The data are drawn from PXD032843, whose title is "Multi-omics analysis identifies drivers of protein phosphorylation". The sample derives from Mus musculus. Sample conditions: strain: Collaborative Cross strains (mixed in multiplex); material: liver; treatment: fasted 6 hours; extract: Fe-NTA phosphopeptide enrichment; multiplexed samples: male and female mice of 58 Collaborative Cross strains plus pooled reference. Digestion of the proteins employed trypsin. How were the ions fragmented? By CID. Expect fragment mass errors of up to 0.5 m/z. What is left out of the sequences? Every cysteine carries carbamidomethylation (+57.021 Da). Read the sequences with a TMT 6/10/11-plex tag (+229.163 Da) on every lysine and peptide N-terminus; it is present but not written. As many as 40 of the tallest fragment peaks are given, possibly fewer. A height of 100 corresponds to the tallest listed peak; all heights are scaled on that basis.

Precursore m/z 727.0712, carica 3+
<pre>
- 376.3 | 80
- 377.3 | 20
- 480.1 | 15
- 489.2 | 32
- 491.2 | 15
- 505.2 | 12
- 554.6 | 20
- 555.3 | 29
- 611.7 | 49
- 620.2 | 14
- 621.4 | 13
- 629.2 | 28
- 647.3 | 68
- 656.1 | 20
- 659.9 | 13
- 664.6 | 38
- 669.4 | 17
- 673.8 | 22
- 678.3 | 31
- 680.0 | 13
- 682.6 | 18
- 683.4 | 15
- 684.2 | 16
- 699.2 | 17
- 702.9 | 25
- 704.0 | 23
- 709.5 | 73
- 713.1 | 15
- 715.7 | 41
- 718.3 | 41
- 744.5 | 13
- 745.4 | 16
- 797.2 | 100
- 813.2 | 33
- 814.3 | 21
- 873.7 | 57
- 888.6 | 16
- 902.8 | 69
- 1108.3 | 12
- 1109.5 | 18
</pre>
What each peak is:
- y1 +K, 376.3
- y2 +L, 489.2
- y10^2, 684.2
- b6, 813.2
- b8^2 +PV, 505.2
- b9^2 +V, 555.3
- b10^2 +L, 611.7
- b11^2 +A, 647.3
- b15^2, 902.8
- y4-H3PO4, 629.2
- b14-H3PO4^2, 797.2
- y1 iso1, 377.3
- b6 iso1, 814.3
Candidate sequences:
#1 DVALGQPVVLACS(+79.97)ALK - 0.90
PTMs: phosphorylation on S13
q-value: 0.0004
Protein: Probable gluconokinase (Idnk, Q8R0J8)
Residues whose order the peaks leave open: D1-Q6, P7-V8, C12-A14